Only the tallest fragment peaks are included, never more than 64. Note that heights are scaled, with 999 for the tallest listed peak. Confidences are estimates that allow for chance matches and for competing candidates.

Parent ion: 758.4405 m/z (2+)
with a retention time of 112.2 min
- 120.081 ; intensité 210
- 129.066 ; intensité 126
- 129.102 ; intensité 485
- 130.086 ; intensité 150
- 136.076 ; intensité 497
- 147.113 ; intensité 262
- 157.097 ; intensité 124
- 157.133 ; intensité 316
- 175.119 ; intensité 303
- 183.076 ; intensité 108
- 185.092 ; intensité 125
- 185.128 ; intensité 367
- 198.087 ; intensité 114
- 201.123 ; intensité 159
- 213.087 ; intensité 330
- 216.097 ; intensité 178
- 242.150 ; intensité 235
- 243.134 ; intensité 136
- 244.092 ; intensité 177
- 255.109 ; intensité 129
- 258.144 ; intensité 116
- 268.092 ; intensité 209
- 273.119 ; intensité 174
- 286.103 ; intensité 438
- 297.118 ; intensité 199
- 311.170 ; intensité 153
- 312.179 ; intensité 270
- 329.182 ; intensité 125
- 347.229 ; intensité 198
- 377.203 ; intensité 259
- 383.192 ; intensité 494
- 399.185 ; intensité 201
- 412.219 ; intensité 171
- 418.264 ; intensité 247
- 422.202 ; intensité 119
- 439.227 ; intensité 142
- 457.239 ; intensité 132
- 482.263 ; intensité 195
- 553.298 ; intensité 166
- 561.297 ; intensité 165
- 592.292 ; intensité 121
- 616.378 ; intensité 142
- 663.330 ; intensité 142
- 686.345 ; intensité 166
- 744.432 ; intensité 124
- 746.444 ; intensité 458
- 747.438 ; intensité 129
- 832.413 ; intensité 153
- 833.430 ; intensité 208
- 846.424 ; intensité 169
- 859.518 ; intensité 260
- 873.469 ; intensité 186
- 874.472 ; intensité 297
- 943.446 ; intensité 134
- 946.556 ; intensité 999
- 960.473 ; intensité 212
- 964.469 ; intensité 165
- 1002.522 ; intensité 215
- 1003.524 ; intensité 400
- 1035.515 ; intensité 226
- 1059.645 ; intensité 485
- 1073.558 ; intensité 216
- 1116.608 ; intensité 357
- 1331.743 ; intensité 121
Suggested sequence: LAGSQLSITQVASIK (99%)
Modifications: none
Elemental formula: C66H118N18O22
Calculated monoisotopic mass: 1514.8668 Da
Precursor error: -0.2 ppm
Share of listed intensity explained: 41%
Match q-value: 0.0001
Protein: RAS protein activator like 2 (Rasal2, E9PW37)
Location: 880-894
Organism: Mus musculus
Measured neutral mass: 1514.866 Da
Peak annotations: y1-H2O 129.102; y1-NH3 130.086; y1 147.113; a2 157.133; b2 185.128; AGS-H2O internal 198.087; AGS internal 216.097; b3 242.150; GSQ-H2O internal 255.109; VAS internal 258.144; GSQ internal 273.119; b4-H2O 311.170; b4 329.182; y3 347.229; y4 418.264; b5-H2O 439.227; b5 457.239; b6-NH3 553.298; y7 746.444; y8 859.518; y9 946.556; y10 1059.645; y13 1331.743

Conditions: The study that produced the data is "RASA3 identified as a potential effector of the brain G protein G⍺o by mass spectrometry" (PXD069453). Sample origin: Mus musculus. The study asks whether activated Gαo directly binds effector proteins in the brain. Gαo complexes were immunopurified from mouse brain lysates pretreated with GDP or GTPγS, with control IgG immunoprecipitations as negative controls, in triplicate, and analysed by LC-MS/MS to find proteins enriched with active Gαo. Sample conditions: material: whole brain lysate immunoprecipitate; treatment: anti-Gαo IP, GTPγS; dose: 100 µM nucleotide; extract: gel plug in-gel tryptic digest. The proteins had been digested by trypsin. The fragmentation method was HCD, and the measurements were made on Q Exactive Plus.